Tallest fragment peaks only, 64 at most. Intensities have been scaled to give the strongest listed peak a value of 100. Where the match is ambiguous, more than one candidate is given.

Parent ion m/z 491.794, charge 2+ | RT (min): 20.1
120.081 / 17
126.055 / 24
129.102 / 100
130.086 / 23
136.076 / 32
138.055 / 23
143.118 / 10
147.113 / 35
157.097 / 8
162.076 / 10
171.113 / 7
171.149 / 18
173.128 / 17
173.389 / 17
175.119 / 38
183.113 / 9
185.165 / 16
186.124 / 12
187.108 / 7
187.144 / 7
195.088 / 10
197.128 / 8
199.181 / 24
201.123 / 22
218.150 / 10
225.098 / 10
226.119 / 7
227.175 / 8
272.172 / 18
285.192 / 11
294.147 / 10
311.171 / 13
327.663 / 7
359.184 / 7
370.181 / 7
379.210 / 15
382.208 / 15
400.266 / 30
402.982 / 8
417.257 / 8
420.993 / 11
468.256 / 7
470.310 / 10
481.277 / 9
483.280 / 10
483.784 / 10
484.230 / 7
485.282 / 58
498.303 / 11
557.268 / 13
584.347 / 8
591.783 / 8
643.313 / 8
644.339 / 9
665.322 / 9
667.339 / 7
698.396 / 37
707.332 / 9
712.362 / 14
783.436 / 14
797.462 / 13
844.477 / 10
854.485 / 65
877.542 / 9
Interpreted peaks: 175.119 [y1 +R] | 485.282 [y4 +PNV] | 584.347 [y5 +V] | 698.396 [y6 +N] | 797.462 [y7 +V] | 854.485 [y8 +G] | 186.124 [b2 +KG] | 285.192 [b3 +V] | 498.303 [b5 +NV] | 468.256 [y4-NH3] | 382.208 [b4-NH3] | 481.277 [b5-NH3] | 470.310 [a5] | 483.280 [prec-NH3^2] | 311.171 [internal NVP] | 483.784 [prec-NH3^2 M+1]
Proposed peptides:
* KGVNVPNVR (confidence 0.99)
Mods: none | Calculated mass: 981.5720 Da | Intensity explained: 31% | Residues whose order the peaks leave open: P6-V8

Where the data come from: The sample: organism: human gut microbiota; material: fecal microbes (stool). The proteins were cleaved with trypsin. MS instrument: Orbitrap Fusion | fragmentation: HCD.